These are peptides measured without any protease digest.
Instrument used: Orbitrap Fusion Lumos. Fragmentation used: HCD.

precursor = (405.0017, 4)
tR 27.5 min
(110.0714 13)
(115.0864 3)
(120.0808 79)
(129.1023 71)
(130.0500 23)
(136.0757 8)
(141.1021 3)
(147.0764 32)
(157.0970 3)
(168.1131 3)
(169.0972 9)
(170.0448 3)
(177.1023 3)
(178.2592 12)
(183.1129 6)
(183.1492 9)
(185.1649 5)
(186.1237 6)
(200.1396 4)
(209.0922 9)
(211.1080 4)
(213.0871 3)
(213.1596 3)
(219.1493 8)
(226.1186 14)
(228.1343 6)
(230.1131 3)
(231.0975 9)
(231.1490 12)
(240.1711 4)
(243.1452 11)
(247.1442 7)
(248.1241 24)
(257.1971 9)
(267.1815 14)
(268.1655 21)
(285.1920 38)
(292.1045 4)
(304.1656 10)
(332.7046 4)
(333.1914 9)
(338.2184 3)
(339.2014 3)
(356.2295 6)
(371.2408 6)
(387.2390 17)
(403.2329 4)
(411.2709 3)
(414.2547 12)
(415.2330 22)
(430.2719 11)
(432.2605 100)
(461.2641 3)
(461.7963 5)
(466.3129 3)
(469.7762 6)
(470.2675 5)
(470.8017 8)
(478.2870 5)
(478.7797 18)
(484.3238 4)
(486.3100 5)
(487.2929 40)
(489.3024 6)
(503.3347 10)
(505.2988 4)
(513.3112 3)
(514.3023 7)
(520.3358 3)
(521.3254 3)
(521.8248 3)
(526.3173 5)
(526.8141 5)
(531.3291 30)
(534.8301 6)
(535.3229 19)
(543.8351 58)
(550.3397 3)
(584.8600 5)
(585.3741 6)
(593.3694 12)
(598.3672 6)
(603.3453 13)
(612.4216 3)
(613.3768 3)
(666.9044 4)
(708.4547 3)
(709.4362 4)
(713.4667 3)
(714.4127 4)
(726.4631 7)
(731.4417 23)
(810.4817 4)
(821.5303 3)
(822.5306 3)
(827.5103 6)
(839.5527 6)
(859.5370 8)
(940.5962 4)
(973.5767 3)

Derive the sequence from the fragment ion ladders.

Neutral precursor mass: 1615.978 Da, from m/z 405.0017 at charge 4+.

y ions, from the C-terminus, starting at water plus a proton (19.018):
y1 147.0764: +128.0586 = Q
y2 248.1241: +101.0477 = T
y4 489.3024: +241.1783 = possibly K + L/I
y5 603.3453: +114.0429 = N
y6 731.4417: +128.0964 = K
y7 859.5370: +128.0953 = K
y8 973.5767: +114.0397 = N
The whole peptide (MH+) lies 643.41 above the last y ion, matching a stretch of undetermined residues

b series, reading in from the N-terminus, initial value a proton (1.007):
b2 186.1237: +185.1164 = possibly G + K
b3 285.1920: +99.0683 = V
b4 432.2605: +147.0685 = F
b5 531.3291: +99.0686 = V

Given the precursor mass, the b ion at 531.3291 and the y ion at 973.5767 break bonds that are 113.09 apart: L/I

Sequence with mass gaps: [185.1164]VFVLNKKN[241.1783]TQ. I and L are not distinguished.

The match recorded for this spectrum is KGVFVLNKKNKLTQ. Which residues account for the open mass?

KG accounts for the 185.1164 gap (calc. 185.116).
KL accounts for the 241.1783 gap (calc. 241.179).
Peptide mass: 1615.977 Da (calculated).

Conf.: secure, 99%
Fragment assignments:
imm(F) 120.08
internal-GV-CO 129.10
y_1-NH3+ 130.05
y_1+ 147.08
internal-GV 157.10
b_2-H2O+ 168.11
b_2-NH3+ 169.10
internal-VL-CO 185.16
b_2+ 186.12
internal-LN-CO 200.14
internal-VL 213.16
internal-VF-CO 219.15
internal-LN 228.13
y_2-H2O+ 230.11
y_2-NH3+ 231.10
internal-NK 243.15
internal-VF 247.14
y_2+ 248.12
a_3+ 257.20
b_3-H2O+ 267.18
b_3-NH3+ 268.17
b_3+ 285.19
internal-GVF 304.17
internal-LNK 356.23
internal-NKK 371.24
internal-GVFV 403.23
b_4-H2O+ 414.25
b_4-NH3+ 415.23
y_7++ 430.27
b_4+ 432.26
y_8-H2O++ 478.29
y_8-NH3++ 478.78
internal-LNKK 484.32
y_8++ 487.29
y_4+ 489.30
a_5+ 503.33
b_5-NH3+ 514.30
b_5+ 531.33
y_9-H2O++ 534.83
y_9-NH3++ 535.32
y_9++ 543.84
y_10-NH3++ 584.86
y_10++ 593.37
y_5+ 603.35
y_11++ 666.90
y_6-NH3+ 714.41
y_6+ 731.44
y_7+ 859.54
y_8+ 973.58